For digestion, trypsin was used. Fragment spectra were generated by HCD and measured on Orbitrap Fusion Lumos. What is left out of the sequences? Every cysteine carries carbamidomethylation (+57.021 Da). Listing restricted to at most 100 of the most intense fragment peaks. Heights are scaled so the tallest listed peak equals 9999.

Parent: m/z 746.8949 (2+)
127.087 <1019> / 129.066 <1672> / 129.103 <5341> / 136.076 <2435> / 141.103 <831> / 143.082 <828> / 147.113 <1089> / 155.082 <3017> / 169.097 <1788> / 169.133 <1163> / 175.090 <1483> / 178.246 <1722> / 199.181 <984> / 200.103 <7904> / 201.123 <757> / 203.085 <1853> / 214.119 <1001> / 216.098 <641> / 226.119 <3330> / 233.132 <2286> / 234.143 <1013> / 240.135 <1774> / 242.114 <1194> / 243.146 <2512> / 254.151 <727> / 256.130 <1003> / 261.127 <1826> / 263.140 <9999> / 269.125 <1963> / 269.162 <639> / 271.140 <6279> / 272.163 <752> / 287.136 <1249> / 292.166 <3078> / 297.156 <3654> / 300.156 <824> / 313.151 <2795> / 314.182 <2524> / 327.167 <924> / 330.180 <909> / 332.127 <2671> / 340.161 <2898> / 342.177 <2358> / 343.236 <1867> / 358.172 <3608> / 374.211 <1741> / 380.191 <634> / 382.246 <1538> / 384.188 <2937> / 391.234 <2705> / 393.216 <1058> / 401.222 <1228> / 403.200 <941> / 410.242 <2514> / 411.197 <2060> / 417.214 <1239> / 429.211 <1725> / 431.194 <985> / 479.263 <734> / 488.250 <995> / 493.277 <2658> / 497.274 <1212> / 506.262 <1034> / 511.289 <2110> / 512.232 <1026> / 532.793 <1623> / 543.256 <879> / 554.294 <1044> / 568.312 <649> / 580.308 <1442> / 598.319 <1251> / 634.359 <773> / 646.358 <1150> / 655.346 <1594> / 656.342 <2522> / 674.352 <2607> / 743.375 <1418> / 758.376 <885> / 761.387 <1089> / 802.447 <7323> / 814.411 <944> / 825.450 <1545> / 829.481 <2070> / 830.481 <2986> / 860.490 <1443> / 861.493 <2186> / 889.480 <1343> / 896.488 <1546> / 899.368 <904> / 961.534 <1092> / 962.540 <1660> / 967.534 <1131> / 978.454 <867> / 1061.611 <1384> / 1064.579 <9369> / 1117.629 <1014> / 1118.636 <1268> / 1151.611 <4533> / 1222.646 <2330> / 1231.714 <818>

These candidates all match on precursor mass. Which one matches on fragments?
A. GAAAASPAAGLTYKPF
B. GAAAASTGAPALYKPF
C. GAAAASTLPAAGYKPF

The answer is A. b and y ions matched: 16 for A, 12 for B and 12 for C.

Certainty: firm, 99%
Ion assignments: y2 at 263.140; y3 at 391.234; y4 at 554.294; y5 at 655.346; y7 at 825.450; y8 at 896.488; y9 at 967.534; y10 at 1064.579; y10^2+ at 532.793; y11 at 1151.611; y12 at 1222.646; b2 at 129.066; b3 at 200.103; b4 at 271.140; b5 at 342.177; b6 at 429.211; y3-17 at 374.211; y14-17^2+ at 674.352; b6-18 at 411.197; a4 at 243.146; a5 at 314.182; internal-AAA at 214.119; internal-PAA at 240.135; internal-GLT-18 at 254.151; internal-ASP at 256.130; internal-GLT at 272.163; internal-PAAG at 297.156; internal-AASP at 327.167; internal-TYK at 393.216; internal-PAAGL at 410.242; internal-PAAGLT at 511.289; immonium Y at 136.076